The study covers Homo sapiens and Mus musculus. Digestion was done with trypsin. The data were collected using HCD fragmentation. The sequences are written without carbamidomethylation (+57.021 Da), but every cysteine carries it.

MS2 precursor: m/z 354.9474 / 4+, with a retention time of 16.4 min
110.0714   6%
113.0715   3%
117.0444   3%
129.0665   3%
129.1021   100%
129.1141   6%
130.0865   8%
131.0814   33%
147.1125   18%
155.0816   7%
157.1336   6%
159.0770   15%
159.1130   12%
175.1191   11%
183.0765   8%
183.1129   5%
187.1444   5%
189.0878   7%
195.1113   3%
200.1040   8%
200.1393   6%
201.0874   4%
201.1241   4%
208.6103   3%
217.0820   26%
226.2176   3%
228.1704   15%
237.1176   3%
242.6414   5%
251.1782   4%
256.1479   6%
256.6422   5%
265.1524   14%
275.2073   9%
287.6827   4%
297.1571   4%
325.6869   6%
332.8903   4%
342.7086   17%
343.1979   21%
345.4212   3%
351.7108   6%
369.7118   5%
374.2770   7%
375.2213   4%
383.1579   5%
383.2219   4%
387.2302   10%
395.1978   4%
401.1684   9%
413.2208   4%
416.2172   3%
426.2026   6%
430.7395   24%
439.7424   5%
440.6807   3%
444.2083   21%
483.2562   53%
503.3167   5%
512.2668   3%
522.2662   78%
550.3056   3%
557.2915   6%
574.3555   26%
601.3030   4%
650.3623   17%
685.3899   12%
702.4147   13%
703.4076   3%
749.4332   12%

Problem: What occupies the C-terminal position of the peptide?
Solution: Lysine, i.e. K.

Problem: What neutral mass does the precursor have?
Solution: 1415.760 Da, found by subtracting 1.00728 from the m/z and multiplying the difference by 4.

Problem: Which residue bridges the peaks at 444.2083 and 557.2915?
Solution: A difference of 113.0832 is observed; it matches leucine or isoleucine (L/I), residue mass 113.0841.

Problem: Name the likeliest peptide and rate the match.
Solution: AKDELSAQAEVKK
Conf.: confident
Other possibilities: none in contention

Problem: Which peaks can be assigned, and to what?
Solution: 147.11 = y1 +K, 275.21 = y2 +K, 374.28 = y3 +V, 503.32 = y4 +E, 574.36 = y5 +A, 287.68 = y5^2, 702.41 = y6 +Q, 351.71 = y6^2, 387.23 = y7^2 +A, 430.74 = y8^2 +S, 200.14 = b2 +AK, 444.21 = b4 +DE, 557.29 = b5 +L, 129.10 = y1-H2O, 130.09 = y1-NH3, 685.39 = y6-NH3, 342.71 = y6-H2O^2, 343.20 = y6-NH3^2, 183.11 = b2-NH3, 297.16 = b3-H2O, 426.20 = b4-H2O

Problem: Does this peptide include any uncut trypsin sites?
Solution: 2, namely after K2 and K12.